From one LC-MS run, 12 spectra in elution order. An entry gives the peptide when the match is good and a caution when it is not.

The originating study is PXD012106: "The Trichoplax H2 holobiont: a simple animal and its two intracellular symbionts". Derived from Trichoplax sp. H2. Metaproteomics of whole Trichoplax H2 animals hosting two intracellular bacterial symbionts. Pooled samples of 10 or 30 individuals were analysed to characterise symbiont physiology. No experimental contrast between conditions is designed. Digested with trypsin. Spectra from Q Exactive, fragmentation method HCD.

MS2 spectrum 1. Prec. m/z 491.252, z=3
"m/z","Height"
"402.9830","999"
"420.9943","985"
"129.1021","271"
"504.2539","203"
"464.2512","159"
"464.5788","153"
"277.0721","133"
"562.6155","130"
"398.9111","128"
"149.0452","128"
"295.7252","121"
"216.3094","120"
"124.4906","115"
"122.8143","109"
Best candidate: KIQHSNM[+15.9949]LNQSR (confidence 60%)
Neutral mass: 1470.734 Da
Marked peaks:
504.2539 y_4

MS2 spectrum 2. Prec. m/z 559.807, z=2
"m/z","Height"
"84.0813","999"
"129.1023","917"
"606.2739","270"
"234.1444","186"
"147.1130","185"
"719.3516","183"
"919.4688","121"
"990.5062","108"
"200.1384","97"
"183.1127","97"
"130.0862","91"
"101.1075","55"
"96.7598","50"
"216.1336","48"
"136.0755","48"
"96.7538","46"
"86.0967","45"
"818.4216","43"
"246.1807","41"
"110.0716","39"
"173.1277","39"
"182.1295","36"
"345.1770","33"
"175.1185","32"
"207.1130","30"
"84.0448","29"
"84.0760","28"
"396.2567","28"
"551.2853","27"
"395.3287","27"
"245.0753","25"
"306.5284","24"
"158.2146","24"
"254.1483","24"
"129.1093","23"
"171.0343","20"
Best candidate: KATVIGADESK (confidence 99%)
Mods: none | Share of listed intensity explained: 87% | Neutral mass: 1117.599 Da | Stretches of unproven order: G6-E9
Marked peaks:
147.1130 y_1
234.1444 y_2
606.2739 y_6
719.3516 y_7
818.4216 y_8
919.4688 y_9
990.5062 y_10
200.1384 b_2
129.1023 y_1-H2O
130.0862 y_1-NH3
216.1336 y_2-H2O
345.1770 y_3-H2O
182.1295 b_2-H2O
183.1127 b_2-NH3
101.1075 a_1
551.2853 precursor-NH3++
84.0448 E-H2O immonium
84.0813 K-NH3 immonium
86.0967 L/I immonium

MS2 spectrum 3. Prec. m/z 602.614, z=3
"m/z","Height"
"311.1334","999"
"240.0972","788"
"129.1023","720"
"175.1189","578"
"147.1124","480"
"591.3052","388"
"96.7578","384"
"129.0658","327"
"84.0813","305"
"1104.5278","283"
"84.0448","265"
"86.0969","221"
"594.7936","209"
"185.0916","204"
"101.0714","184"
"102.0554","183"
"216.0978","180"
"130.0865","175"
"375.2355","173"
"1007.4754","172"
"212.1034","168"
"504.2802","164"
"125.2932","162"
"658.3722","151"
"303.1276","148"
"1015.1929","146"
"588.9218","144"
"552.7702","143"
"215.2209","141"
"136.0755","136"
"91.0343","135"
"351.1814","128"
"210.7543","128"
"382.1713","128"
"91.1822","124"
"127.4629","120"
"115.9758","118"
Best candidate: EQAASNTPSSNQSETVR (confidence 90%)
Mods: none | Share of listed intensity explained: 53% | Neutral mass: 1804.820 Da | Stretches of unproven order: E1-T7, S9-Q12, T15-V16
Marked peaks:
175.1189 y_1
375.2355 y_3
504.2802 y_4
591.3052 y_5
1007.4754 y_9
1104.5278 y_10
552.7702 y_10++
351.1814 y_6-H2O++
240.0972 b_2-H2O
311.1334 b_3-H2O
382.1713 b_4-H2O
102.0554 a_1
185.0916 internal PS
216.0978 internal NT
303.1276 internal SNT
84.0448 E-H2O immonium
101.0714 Q immonium

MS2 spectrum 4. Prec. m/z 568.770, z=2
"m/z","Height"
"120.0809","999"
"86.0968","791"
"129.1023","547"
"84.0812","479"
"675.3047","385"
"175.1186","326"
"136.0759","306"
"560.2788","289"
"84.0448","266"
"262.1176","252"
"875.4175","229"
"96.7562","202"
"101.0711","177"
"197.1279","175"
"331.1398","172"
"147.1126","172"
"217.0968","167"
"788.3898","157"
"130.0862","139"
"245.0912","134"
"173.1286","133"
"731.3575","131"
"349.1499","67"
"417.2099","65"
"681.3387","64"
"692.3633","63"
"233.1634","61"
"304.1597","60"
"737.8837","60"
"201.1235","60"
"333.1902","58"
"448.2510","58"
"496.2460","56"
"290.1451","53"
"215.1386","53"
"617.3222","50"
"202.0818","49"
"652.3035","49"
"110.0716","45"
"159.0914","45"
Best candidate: FNSIDGNVDR (confidence 99%)
Mods: none | Share of listed intensity explained: 54% | Neutral mass: 1135.525 Da | Stretches of unproven order: F1-N2, G6-V8
Marked peaks:
175.1186 y_1
290.1451 y_2
560.2788 y_5
675.3047 y_6
788.3898 y_7
875.4175 y_8
262.1176 b_2
349.1499 b_3
245.0912 b_2-NH3
331.1398 b_3-H2O
173.1286 internal SI-CO
201.1235 internal SI
202.0818 internal NS
86.0968 L/I immonium
120.0809 F immonium

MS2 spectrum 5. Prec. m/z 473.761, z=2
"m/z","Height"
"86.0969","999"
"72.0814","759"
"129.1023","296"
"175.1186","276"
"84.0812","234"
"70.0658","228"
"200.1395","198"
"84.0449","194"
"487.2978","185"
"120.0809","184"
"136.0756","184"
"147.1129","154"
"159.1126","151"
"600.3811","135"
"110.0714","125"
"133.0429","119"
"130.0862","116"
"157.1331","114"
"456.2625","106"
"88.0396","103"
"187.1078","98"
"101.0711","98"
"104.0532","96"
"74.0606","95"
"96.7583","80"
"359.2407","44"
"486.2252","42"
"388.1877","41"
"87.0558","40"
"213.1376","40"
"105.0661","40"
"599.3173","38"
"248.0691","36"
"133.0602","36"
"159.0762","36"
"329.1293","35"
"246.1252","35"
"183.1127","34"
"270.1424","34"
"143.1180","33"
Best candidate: VSC[+57.0215]LQALR (confidence 99%)
Mods: carbamidomethylation on C3 | Share of listed intensity explained: 53% | Neutral mass: 945.507 Da | Stretches of unproven order: V1-S2, A6-L7
Marked peaks:
175.1186 y_1
359.2407 y_3
487.2978 y_4
600.3811 y_5
187.1078 b_2
329.1293 b_3-H2O
159.1126 a_2
248.0691 internal SC[+57.0215]
72.0814 V immonium
84.0449 Q-NH3 immonium
86.0969 L/I immonium
101.0711 Q immonium
133.0429 C(cam) immonium

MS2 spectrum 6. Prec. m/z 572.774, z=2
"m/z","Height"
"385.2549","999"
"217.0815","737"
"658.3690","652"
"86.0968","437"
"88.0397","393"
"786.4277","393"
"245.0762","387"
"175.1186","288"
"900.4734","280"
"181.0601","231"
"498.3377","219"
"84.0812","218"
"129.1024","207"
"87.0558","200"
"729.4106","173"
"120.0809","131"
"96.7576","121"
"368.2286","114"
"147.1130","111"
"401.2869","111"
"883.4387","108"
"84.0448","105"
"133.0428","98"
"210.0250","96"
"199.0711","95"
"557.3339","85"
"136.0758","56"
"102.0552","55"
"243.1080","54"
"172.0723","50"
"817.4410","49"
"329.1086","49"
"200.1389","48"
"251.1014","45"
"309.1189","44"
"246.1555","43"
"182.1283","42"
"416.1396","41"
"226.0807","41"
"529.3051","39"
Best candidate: DENGAC[+57.0215]IPLR (confidence 99%)
Mods: carbamidomethylation on C6 | Share of listed intensity explained: 76% | Neutral mass: 1143.533 Da | Stretches of unproven order: D1-E2, P8-L9
Marked peaks:
175.1186 y_1
385.2549 y_3
498.3377 y_4
658.3690 y_5
729.4106 y_6
786.4277 y_7
900.4734 y_8
245.0762 b_2
416.1396 b_4
368.2286 y_3-NH3
883.4387 y_8-NH3
88.0397 a_1
217.0815 a_2
172.0723 internal NG
243.1080 internal NGA
84.0448 E-H2O immonium
86.0968 L/I immonium
87.0558 N immonium
102.0552 E immonium
133.0428 C(cam) immonium

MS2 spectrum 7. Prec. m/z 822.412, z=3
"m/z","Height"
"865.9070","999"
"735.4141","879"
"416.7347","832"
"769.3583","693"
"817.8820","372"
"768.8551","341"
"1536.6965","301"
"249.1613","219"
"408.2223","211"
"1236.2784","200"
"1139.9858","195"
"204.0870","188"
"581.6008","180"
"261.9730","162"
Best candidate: GKQNPPIPPPPETTNEEYDTIK (confidence 60%)
Neutral mass: 2464.214 Da
Marked peaks:
1536.6965 y_13
768.8551 y_13++
865.9070 y_15++
735.4141 b_7
416.7347 b_8++
408.2223 b_8-NH3++

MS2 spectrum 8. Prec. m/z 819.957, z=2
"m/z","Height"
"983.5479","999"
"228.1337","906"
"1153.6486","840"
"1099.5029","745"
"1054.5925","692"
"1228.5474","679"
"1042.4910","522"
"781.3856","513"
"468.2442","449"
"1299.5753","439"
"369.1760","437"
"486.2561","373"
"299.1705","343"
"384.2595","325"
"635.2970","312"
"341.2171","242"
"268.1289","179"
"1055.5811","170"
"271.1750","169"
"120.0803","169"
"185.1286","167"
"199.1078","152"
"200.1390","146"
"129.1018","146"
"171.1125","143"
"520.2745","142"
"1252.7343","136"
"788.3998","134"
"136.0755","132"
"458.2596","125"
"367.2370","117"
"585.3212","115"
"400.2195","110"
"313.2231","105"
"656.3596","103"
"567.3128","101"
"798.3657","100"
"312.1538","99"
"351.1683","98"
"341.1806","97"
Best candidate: TPSTVVAPSETALLPR (confidence 90%)
Mods: none | Share of listed intensity explained: 40% | Neutral mass: 1637.899 Da | Stretches of unproven order: T1-P2, S3-T4, P8-R16
Marked peaks:
983.5479 y_9
1054.5925 y_10
1153.6486 y_11
1252.7343 y_12
199.1078 b_2
486.2561 b_5
585.3212 b_6
656.3596 b_7
268.1289 b_3-H2O
369.1760 b_4-H2O
468.2442 b_5-H2O
567.3128 b_6-H2O
171.1125 a_2
458.2596 a_5
Likely co-fragmented peptide: GGILAEGPFYDASTNK, 2+, precursor 820.40. Ions: b_3 228.1337, b_4 341.2171, y_5 520.2745, y_6 635.2970, y_7 798.3657, y_10 1099.5029, y_11 1228.5474, y_12 1299.5753

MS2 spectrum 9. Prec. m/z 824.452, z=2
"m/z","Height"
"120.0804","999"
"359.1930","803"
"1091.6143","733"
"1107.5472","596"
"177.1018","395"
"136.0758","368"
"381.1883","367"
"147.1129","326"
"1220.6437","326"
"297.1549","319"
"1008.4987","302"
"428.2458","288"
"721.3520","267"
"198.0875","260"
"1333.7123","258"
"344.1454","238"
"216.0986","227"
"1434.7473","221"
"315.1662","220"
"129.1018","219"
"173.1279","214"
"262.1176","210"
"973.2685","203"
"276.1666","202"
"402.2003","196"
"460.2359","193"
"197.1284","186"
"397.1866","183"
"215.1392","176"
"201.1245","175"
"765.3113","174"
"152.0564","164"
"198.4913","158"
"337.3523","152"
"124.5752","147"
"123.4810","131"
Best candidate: GASVILVSSIGGFTPDK (confidence 99%)
Mods: none | Share of listed intensity explained: 59% | Neutral mass: 1646.889 Da | Stretches of unproven order: G1-S3, S8-I10, G11-F13, P15-D16
Marked peaks:
147.1129 y_1
359.1930 y_3
460.2359 y_4
721.3520 y_7
1008.4987 y_10
1107.5472 y_11
1220.6437 y_12
1333.7123 y_13
216.0986 b_3
315.1662 b_4
428.2458 b_5
129.1018 y_1-H2O
198.0875 b_3-H2O
297.1549 b_4-H2O
173.1279 internal SI-CO
201.1245 internal SI
262.1176 internal GGF
120.0804 F immonium

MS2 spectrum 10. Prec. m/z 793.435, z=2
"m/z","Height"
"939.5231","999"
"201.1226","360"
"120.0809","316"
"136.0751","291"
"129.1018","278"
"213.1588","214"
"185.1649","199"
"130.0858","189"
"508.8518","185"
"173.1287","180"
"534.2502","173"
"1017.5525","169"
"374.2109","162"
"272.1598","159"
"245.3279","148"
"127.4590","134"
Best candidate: TVAFDIPPQEILSR (confidence 90%)
Mods: none | Share of listed intensity explained: 53% | Neutral mass: 1584.855 Da | Stretches of unproven order: T1-V2, F4-D5, P7-R14
Marked peaks:
939.5231 y_8
201.1226 b_2
272.1598 b_3
534.2502 b_5
173.1287 a_2
120.0809 F immonium

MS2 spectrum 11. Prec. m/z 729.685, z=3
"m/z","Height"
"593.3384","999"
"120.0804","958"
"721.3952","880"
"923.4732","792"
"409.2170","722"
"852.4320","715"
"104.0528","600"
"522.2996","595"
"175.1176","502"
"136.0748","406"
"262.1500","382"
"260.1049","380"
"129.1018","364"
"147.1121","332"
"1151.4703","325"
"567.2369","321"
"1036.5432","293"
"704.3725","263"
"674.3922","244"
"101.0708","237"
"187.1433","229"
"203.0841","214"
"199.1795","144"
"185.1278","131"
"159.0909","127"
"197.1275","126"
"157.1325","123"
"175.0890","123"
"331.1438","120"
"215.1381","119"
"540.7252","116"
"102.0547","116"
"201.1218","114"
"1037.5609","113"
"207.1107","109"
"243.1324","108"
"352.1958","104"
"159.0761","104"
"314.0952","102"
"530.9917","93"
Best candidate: FSTGDQIDDTALAMQALFSR (confidence 90%)
Mods: none | Share of listed intensity explained: 75% | Neutral mass: 2186.033 Da | Stretches of unproven order: F1-A11
Marked peaks:
175.1176 y_1
262.1500 y_2
409.2170 y_3
522.2996 y_4
593.3384 y_5
721.3952 y_6
852.4320 y_7
923.4732 y_8
1036.5432 y_9
1151.4703 b_11
704.3725 y_6-NH3
352.1958 y_6-H2O++
207.1107 a_2
157.1325 internal AL-CO
159.0761 internal TG
175.0890 internal AM-CO
185.1278 internal AL
203.0841 internal AM
260.1049 internal MQ
331.1438 internal AMQ
101.0708 Q immonium
104.0528 M immonium
120.0804 F immonium

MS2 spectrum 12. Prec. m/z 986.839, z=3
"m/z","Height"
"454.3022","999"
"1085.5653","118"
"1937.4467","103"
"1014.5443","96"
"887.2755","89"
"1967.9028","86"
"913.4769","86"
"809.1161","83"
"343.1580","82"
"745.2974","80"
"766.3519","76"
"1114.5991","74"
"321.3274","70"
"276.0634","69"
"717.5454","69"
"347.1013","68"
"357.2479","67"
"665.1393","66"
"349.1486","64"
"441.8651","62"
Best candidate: GFGSPQGMLLTETILNDVATAC[+57.0215]DLPPLK (confidence 60%)
Neutral mass: 2957.495 Da
Marked peaks:
357.2479 y_3
454.3022 y_4
913.4769 y_8
1085.5653 y_10
349.1486 b_4
745.2974 b_8-NH3
276.0634 internal C[+57.0215]D
343.1580 internal LND
347.1013 internal AC[+57.0215]D